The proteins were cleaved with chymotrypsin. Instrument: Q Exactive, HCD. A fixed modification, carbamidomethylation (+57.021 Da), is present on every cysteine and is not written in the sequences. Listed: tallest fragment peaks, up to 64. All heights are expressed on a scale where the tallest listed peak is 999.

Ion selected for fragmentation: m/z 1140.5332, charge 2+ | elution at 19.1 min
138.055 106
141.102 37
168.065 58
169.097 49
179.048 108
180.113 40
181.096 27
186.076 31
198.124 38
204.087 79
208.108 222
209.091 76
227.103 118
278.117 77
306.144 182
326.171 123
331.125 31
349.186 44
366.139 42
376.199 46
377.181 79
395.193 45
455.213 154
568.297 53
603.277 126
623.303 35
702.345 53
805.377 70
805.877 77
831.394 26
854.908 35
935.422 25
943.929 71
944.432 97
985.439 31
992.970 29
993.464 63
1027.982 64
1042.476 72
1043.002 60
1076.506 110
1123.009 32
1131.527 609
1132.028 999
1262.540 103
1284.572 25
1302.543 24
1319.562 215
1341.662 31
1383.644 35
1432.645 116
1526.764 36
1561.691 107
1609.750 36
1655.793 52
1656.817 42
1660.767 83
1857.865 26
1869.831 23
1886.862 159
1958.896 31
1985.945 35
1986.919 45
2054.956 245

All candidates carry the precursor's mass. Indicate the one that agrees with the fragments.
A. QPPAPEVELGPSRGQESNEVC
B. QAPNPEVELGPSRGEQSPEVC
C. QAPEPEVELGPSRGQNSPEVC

QPPAPEVELGPSRGQESNEVC, labeled A.

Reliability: 0.99
Assigned peaks:
  179.048 y1
  278.117 y2
  1262.540 y11
  1319.562 y12
  1432.645 y13
  1561.691 y14
  1660.767 y15
  1886.862 y17
  943.929 y17²⁺
  2054.956 y19
  1027.982 y19²⁺
  1076.506 y20²⁺
  1302.543 y12-NH3
  1869.831 y17-NH3
  935.422 y17-NH3²⁺
  208.108 b2-H2O
  209.091 b2-NH3
  306.144 b3-NH3
  376.199 b4-H2O
  377.181 b4-NH3
  603.277 b6-NH3
  702.345 b7-NH3
  831.394 b8-NH3
  1341.662 b13-NH3
  1526.764 b15-NH3
  1655.793 b16-NH3
  1985.945 b19-NH3
  992.970 b19-H2O²⁺
  993.464 b19-NH3²⁺
  1043.002 b20-NH3²⁺
  198.124 a2
  1131.527 p-H2O²⁺
  1132.028 p-NH3²⁺
  141.102 internal-PA-CO
  169.097 internal-PA
  227.103 internal-PE
  326.171 internal-PEV
  331.125 internal-ESN
  395.193 internal-PAPE
  455.213 internal-PEVE
  568.297 internal-PEVEL
  623.303 internal-PAPEVE
  944.432 y17²⁺ isotope